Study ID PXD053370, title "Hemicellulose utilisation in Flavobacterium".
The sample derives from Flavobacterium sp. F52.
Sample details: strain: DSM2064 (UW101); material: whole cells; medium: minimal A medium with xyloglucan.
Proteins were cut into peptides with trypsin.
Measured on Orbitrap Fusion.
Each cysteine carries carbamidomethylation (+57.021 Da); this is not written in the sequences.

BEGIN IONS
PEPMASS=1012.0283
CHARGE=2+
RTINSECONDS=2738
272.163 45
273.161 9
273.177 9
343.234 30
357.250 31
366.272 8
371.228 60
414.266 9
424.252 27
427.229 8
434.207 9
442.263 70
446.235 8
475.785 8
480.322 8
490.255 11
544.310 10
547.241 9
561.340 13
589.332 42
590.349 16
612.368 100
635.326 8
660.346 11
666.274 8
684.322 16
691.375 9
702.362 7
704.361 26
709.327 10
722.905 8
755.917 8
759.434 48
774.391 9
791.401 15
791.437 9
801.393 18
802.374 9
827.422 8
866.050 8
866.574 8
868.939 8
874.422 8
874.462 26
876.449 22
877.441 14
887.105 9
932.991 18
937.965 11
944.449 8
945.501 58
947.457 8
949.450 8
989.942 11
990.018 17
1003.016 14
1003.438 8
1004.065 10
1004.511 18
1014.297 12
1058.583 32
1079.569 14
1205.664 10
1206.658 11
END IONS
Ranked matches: {"SALVAFDNFIADFPGTPLK": 0.99}
Mods: none; Elemental formula: C96H143N21O27; Monoisotopic mass: 2022.0462 Da; Precursor error: -2.1 ppm; Matched intensity: 64%; Cleavages seen: 13 of 18; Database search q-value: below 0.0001; Measured neutral mass: 2022.042 Da; Order taken from the database: S1-A2, P14-T16, P17-K19
Peak assignments: [(357.250, "y3"), (612.368, "y6"), (759.434, "y7"), (874.462, "y8"), (945.501, "y9"), (1058.583, "y10"), (1205.664, "y11"), (660.346, "y12^2+"), (791.401, "y14^2+"), (876.449, "y16^2+"), (932.991, "y17^2+"), (272.163, "b3"), (371.228, "b4"), (442.263, "b5"), (589.332, "b6"), (704.361, "b7"), (424.252, "b5-H2O"), (947.457, "b9-H2O"), (343.234, "a4"), (561.340, "a6"), (1003.016, "prec-H2O^2+"), (446.235, "internal NFIA"), (1206.658, "y11 M+1")]